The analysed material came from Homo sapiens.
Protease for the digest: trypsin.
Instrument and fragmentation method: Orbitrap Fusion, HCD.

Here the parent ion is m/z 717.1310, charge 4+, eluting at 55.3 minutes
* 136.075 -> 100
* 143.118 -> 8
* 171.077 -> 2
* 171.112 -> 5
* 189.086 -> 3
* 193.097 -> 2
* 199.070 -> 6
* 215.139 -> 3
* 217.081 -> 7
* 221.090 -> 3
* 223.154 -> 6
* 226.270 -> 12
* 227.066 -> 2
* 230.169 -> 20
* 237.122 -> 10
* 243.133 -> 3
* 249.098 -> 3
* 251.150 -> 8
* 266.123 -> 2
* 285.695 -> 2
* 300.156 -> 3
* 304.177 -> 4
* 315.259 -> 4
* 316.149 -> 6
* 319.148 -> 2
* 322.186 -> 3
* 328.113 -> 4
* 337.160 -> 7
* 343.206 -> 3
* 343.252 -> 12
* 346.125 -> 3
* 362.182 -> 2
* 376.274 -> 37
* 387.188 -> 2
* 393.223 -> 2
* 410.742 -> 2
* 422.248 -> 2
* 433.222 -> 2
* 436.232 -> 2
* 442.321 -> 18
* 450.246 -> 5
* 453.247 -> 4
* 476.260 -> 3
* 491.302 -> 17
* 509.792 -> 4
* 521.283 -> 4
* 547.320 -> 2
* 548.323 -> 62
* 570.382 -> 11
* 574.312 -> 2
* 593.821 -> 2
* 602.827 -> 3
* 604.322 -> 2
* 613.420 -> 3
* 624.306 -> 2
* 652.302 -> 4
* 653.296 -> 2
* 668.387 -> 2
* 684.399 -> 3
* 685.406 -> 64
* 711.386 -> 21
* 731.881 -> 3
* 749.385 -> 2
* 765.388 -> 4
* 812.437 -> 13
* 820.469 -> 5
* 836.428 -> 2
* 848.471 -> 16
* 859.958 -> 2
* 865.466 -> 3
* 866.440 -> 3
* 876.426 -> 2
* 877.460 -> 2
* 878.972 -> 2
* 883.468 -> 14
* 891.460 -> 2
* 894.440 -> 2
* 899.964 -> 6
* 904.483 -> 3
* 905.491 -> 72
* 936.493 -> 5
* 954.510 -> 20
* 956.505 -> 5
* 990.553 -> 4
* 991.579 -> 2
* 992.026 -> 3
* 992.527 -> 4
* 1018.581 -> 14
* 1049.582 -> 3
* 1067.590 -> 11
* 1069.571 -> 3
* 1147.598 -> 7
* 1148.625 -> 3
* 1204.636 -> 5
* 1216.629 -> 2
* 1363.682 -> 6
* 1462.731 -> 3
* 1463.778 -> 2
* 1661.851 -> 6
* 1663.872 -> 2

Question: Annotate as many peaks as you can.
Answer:
m/z 376.274: y1 +K(tmt)
m/z 491.302: y2 +D
m/z 548.323: y3 +G
m/z 711.386: y4 +Y
m/z 812.437: y5 +T
m/z 883.468: y6 +A
m/z 954.510: y7 +A
m/z 1067.590: y8 +L
m/z 1204.636: y9 +H
m/z 602.827: y9 2+
m/z 859.958: y14 2+
m/z 343.252: b1 +(tmt)-L
m/z 442.321: b2 +V
m/z 570.382: b3 +Q
m/z 685.406: b4 +D
m/z 848.471: b5 +Y
m/z 905.491: b6 +G
m/z 1018.581: b7 +L
m/z 1147.598: b8 +E
m/z 1363.682: b10 +SE
m/z 1661.851: b13 +VAQ
m/z 899.964: b14 2+ +H
m/z 956.505: b15 2+ +L
m/z 992.026: b16 2+ +A
m/z 865.466: y6-H2O
m/z 866.440: y6-NH3
m/z 936.493: y7-H2O
m/z 1049.582: y8-H2O
m/z 593.821: y9-H2O 2+
m/z 668.387: b4-NH3
m/z 1216.629: b9-H2O
m/z 891.460: b14-NH3 2+
m/z 315.259: a1
m/z 820.469: a5
m/z 143.118: int GL-CO
m/z 171.112: int GL
m/z 189.086: int ES-CO
m/z 193.097: int YG-CO
m/z 199.070: int ES-H2O
m/z 215.139: int LE-CO
m/z 217.081: int ES
m/z 221.090: int YG
m/z 223.154: int HL-CO
m/z 243.133: int LE
m/z 251.150: int HL
m/z 266.123: int QH
m/z 300.156: int GLE
m/z 316.149: int SEV
m/z 322.186: int HLA
m/z 328.113: int ESE-H2O
m/z 337.160: int AQH
m/z 346.125: int ESE
m/z 387.188: int GLES
m/z 393.223: int HLAA
m/z 436.232: int VAQH
m/z 450.246: int AQHL
m/z 136.075: immonium Y
m/z 230.169: intact tag
m/z 992.527: b16 2+ isotope

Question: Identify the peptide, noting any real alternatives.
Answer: (tmt)-LVQDYGLESEVAQHLAATYGDK(tmt)
Confidence: near certain